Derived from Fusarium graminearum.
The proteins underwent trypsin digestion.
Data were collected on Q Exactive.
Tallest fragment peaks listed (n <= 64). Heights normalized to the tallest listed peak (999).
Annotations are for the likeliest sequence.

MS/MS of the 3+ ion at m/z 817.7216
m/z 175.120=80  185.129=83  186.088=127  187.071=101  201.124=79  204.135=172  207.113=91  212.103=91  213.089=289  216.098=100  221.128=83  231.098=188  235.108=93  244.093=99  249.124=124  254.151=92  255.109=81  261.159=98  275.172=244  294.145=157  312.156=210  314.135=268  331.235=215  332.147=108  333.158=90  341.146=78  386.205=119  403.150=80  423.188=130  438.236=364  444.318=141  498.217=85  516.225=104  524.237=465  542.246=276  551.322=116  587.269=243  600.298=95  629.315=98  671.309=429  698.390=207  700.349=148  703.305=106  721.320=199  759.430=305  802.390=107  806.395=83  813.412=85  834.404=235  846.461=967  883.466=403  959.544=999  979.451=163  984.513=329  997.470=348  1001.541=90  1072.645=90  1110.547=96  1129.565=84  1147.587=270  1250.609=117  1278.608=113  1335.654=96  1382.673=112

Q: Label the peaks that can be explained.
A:
204.135: y2 +GK
275.172: y3 +A
438.236: y4 +Y
551.322: y5 +I
698.390: y6 +F
883.466: y8 +GQ
984.513: y9 +T
1147.587: y10 +Y
1278.608: y11 +M
1335.654: y12 +G
312.156: b3 +[Gln->pyro-Glu]-QVT
542.246: b5 +ET
802.390: b7 +FI
1129.565: y10-H2O
997.470: y18-NH3^2
294.145: b3-H2O
423.188: b4-H2O
524.237: b5-H2O
671.309: b6-H2O
314.135: internal-TET-H2O
332.147: internal-TET
333.158: internal-GQF

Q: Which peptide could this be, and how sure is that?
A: [Gln->pyro-Glu]-QVTETFIANEGMYTGQFIYAGK
Confidence in the match: 99%